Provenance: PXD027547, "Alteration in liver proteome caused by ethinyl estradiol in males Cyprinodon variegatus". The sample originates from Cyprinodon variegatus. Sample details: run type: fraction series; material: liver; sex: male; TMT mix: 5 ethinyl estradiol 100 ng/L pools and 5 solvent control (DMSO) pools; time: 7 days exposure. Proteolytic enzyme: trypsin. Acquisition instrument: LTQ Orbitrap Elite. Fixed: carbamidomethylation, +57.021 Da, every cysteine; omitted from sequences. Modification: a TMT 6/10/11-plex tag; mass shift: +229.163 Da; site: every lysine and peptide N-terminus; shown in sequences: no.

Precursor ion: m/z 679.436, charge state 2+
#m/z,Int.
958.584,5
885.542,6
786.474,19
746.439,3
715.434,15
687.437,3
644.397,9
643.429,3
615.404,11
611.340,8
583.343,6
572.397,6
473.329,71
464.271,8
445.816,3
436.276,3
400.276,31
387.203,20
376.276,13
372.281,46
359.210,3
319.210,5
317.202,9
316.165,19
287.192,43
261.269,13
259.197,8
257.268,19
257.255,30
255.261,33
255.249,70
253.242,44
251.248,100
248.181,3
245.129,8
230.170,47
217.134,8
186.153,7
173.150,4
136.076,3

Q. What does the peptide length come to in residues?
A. It has 9 residues.

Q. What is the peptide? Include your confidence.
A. GIPFAAVPK [0.99]

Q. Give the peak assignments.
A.
376.276  y1+
473.329  y2+
572.397  y3+
643.429  y4+
958.584  y7+
287.192  b1+
400.276  b2+
644.397  b4+
715.434  b5+
786.474  b6+
885.542  b7+
259.197  a1+
372.281  a2+
687.437  a5+
316.165  int PFA
387.203  int PFAA
230.170  cleaved tag

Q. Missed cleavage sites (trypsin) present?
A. It has none.

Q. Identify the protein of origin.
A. Carboxylic ester hydrolase (A0A3Q2D7P8), residues 29 to 37.

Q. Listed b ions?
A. b1, b2, b4, b5, b6 and b7.

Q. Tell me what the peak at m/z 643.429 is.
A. The peak at m/z 643.429 is y4+: the last 4 residues (AVPK), charge 1+.